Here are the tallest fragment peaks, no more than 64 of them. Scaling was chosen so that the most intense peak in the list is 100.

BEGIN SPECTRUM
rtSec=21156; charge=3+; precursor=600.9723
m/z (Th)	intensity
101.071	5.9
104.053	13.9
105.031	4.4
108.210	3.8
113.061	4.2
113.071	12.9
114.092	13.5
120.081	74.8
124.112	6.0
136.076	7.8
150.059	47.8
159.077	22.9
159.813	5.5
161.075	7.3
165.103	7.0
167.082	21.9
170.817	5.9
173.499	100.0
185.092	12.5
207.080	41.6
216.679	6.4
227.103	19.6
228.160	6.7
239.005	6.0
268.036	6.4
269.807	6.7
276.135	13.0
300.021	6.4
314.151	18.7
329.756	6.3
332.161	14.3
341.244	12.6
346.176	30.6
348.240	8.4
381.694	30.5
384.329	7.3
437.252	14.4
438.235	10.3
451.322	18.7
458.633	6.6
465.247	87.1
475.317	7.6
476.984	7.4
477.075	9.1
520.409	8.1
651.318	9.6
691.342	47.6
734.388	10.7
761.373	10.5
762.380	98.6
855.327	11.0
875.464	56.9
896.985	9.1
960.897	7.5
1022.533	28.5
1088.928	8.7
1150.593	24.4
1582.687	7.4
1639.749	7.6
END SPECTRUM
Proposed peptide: (+304.21)-C(+57.02)PEALFQPSFLGM
Estimated confidence: 99%
PTMs: a TMTpro tag on the N-terminus and carbamidomethylation on C1 | Matched intensity: 60% | Bonds covered: 8 of 12 | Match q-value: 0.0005 | Observed mass: 1799.895 Da | Cleavage: one end was not made by the enzyme | Stretches of unproven order: P2-E3, P8-L11
Fragment assignments: b4 = 762.380; b1 = 465.247; F immonium = 120.081; b5 = 875.464; y1 = 150.059; b3 = 691.342; y2 = 207.080; b6 = 1022.533; b7 = 1150.593; internal-PS-H2O = 167.082; internal-PE = 227.103; internal-PSF-H2O = 314.151; a1 = 437.252; internal-PSF = 332.161; M immonium = 104.053; internal-FQ = 276.135; internal-PS = 185.092; a4 = 734.388; y7-H2O = 761.373; y6 = 651.318; Q immonium = 101.071

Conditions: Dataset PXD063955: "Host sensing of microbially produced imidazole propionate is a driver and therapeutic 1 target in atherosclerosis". organism=Mus musculus. The peptides come from proteins digested with trypsin. Note that the data were acquired on Orbitrap Fusion with HCD fragmentation.